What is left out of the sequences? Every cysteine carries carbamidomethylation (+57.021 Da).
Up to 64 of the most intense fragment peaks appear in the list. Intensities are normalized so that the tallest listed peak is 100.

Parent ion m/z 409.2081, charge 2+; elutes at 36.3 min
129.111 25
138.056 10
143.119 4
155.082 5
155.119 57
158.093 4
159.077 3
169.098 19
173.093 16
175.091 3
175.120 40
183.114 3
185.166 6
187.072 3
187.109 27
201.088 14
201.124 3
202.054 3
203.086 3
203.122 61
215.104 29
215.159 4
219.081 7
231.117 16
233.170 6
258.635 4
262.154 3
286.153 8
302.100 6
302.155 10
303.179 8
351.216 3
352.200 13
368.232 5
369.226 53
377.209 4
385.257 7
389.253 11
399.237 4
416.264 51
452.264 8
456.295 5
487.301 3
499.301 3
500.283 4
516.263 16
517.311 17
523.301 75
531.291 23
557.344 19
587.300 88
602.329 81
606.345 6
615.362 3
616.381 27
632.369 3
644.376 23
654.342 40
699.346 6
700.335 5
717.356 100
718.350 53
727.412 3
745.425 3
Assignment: VMAM(+15.99)PPR (0.99)
PTMs: oxidation on M4
Monoisotopic mass: 816.3986 Da
Backbone bonds with an ion: 4 of 6
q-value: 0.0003
Taxon: Rhizobium etli
Residues whose order the peaks leave open: V1-M2
Fragment ions:
  158.093 y1-NH3
  175.120 y1
  203.122 a2
  231.117 b2
  258.635 y4++
  302.155 b3
  351.216 y3-H2O
  352.200 y3-NH3
  369.226 y3
  377.209 parent-CH4SO++
  452.264 y4-CH4SO
  516.263 y4
  523.301 y5-CH4SO
  587.300 y5
  654.342 y6-CH4SO

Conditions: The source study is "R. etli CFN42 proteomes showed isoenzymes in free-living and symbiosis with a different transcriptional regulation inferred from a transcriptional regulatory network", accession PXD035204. Organism of origin: Rhizobium etli CFN 42. Conditions of this sample: strain: CFN42; material: bacteroids from root nodules; setting: symbiosis with Phaseolus vulgaris; time: 18 days post-inoculation. Peptides were generated by digestion with trypsin. Fragmentation was carried out by HCD, with LTQ as the instrument.